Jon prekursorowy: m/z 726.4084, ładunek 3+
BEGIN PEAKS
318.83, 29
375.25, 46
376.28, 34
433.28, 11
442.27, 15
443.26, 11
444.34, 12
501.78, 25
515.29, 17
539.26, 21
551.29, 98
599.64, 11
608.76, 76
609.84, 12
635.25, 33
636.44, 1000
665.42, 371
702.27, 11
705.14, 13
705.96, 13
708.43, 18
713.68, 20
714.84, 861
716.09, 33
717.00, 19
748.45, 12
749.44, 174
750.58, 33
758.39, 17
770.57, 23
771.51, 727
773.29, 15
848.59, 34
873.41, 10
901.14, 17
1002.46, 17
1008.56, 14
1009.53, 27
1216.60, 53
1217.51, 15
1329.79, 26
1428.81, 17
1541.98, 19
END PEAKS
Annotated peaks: 539.26 y2+ +YK(tmt) | 636.44 y3+ +P | 318.83 y3++ | 749.44 y4+ +I | 375.25 y4++ | 848.59 y5+ +V | 501.78 b8++ | 551.29 b9++ +V | 1216.60 b10+ +D | 608.76 b10++ | 1329.79 b11+ +L | 665.42 b11++ | 1428.81 b12+ +V | 714.84 b12++ | 771.51 b13++ +I | 750.58 y4+ iso1 | 1217.51 b10+ iso1
What it could be:
1. (tmt)-TIADGADEVDLVIPYK(tmt) (confidence 99%)
Mass error: +0.0 ppm; Backbone bonds with an ion: 7 of 15; Measured neutral mass: 2176.203 Da; Order taken from the database: T1-E8, Y15-K16

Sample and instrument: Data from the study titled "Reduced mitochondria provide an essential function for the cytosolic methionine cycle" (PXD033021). Taxon: Paratrimastix pyriformis. Recorded for this sample: material: cells; tmt channels: differential centrifugation subcellular fractions (LOPIT). enzyme=trypsin. Data were collected with CID fragmentation on Orbitrap Fusion. Low-resolution MS/MS; allow 0.5 m/z on fragment masses.